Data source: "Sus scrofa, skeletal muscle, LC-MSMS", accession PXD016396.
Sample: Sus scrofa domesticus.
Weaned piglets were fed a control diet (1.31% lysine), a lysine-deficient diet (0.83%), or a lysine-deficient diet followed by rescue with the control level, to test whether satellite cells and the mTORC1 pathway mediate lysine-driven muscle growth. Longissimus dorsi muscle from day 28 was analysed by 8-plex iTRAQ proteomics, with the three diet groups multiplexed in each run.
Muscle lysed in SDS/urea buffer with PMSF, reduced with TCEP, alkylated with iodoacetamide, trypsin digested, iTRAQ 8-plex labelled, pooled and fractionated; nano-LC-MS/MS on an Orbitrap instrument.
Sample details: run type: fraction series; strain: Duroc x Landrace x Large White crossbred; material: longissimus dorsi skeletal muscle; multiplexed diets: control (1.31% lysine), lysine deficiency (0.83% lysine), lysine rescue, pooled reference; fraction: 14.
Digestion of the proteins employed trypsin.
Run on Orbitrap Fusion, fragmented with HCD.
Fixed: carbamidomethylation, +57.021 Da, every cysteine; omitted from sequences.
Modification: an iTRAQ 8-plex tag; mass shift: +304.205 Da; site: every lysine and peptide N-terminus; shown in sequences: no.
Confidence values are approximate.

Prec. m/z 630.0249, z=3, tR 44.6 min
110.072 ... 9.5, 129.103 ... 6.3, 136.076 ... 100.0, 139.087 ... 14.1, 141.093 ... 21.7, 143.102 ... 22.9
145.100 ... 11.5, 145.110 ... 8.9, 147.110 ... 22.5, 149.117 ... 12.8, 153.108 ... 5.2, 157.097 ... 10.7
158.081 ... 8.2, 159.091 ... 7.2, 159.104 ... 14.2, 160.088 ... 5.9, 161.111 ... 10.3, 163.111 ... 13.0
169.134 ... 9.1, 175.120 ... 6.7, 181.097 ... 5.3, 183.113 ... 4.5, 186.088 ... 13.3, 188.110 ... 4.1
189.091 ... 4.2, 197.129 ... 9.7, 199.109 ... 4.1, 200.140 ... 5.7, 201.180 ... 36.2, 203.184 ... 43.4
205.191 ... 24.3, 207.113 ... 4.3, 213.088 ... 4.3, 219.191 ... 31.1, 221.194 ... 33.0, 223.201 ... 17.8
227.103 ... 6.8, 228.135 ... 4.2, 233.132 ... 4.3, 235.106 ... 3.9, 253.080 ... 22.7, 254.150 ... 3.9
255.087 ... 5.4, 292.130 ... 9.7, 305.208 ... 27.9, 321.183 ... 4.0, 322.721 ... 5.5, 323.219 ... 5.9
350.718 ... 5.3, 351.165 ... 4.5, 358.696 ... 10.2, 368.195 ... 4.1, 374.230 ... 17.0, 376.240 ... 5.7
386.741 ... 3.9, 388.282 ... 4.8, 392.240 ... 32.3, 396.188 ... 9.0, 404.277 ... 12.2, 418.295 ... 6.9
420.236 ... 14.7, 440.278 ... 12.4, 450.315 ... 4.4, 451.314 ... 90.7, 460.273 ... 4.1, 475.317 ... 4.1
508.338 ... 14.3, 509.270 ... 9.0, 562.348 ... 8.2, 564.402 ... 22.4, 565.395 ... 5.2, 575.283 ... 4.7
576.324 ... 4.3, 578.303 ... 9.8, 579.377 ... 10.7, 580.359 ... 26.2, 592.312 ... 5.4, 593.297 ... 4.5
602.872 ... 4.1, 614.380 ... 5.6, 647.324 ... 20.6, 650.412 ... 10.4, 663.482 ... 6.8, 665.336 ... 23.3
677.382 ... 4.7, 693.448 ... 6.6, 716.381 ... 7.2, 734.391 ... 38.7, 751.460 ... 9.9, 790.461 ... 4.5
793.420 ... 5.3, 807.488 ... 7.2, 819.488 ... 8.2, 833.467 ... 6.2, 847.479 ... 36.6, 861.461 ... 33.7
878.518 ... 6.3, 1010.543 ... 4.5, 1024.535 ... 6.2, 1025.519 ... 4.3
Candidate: SPSTGLYANLEK, probability 99%
Modified residues: only the fixed ones
Chemical formula: C70[13C]14H138N20[15N]2O26
Calculated mass: 1887.0563 Da
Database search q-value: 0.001
Neutral mass: 1887.053 Da
Peak labels:
| m/z | ion |
|---|---|
| 136.076 | imm(Y) |
| 392.240 | b1 |
| 451.314 | y1 |
| 562.348 | y2-H2O |
| 576.324 | b3 |
| 580.359 | y2 |
| 677.382 | b4 |
| 693.448 | y3 |
| 716.381 | b5-H2O |
| 734.391 | b5 |
| 790.461 | y4-NH3 |
| 807.488 | y4 |
| 819.488 | a6 |
| 847.479 | b6 |
| 878.518 | y5 |
| 1010.543 | b7 |